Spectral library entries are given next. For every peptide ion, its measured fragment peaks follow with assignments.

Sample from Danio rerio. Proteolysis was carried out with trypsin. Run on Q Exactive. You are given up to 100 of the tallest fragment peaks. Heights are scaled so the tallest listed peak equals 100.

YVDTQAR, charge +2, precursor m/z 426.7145
	60.045,2.6
	70.066,16.8
	72.081,21.6 (immonium V)
	74.061,10.6 (immonium T)
	84.045,9.8 (immonium Q-NH3)
	84.081,52.5
	86.060,1.8
	86.097,32.9
	87.055,1.9
	88.040,5.4 (immonium D)
	91.054,1.5
	101.071,6.8 (immonium Q)
	101.107,3.3
	102.055,5.4
	102.091,2.8
	110.071,19.1
	113.071,2.4
	115.086,2.6
	116.071,1.8
	120.081,4.3
	127.086,3.3
	129.102,34.5
	130.086,18.9
	131.081,4.2
	136.076,100.0 (immonium Y)
	143.117,2.8
	147.113,31.0
	151.084,1.6
	155.081,2.9
	156.076,2.2
	158.092,3.4 (y1-NH3)
	159.076,3.8
	166.061,2.5
	169.097,1.7
	175.119,15.2 (y1)
	181.059,2.0
	185.163,2.1
	187.107,12.3
	188.143,1.6
	189.146,3.7
	199.070,3.5
	201.087,1.9
	201.122,2.9
	216.098,1.5
	217.081,1.8
	217.197,2.3
	218.149,3.8
	219.115,2.2
	225.098,1.5
	226.081,2.1
	227.102,1.5
	230.113,1.8
	233.131,1.6
	234.123,1.7
	235.144,59.9 (a2)
	242.148,1.7
	244.091,1.7
	244.164,2.1
	246.154,3.0 (y2)
	251.103,2.0
	251.149,3.1
	252.106,2.7
	253.100,18.7
	258.144,2.9
	260.195,3.4
	263.137,6.8 (b2)
	273.642,1.7
	287.170,1.5
	298.137,7.8
	302.097,2.5
	311.179,6.5
	321.662,2.1
	327.129,2.1 (int(DTQ-H2O))
	329.180,1.6
	345.140,2.5 (int(DTQ))
	357.183,1.5 (y3-NH3)
	362.175,1.7
	365.170,2.4
	370.207,3.5
	391.144,1.5
	394.203,1.5
	408.198,1.8
	409.155,2.1
	413.162,1.5
	413.212,1.5
	416.174,1.5 (int(DTQA))
	418.210,3.2
	431.232,2.1
	465.159,2.6
	473.233,2.4
	475.262,21.4 (y4)
	515.253,1.5
	572.273,2.9 (y5-H2O)
	586.319,1.8
	590.288,45.6 (y5)
	609.328,2.5
	689.356,9.4 (y6)
	698.352,1.8
	713.339,1.6
	724.342,2.9
Assignment confidence: almost certain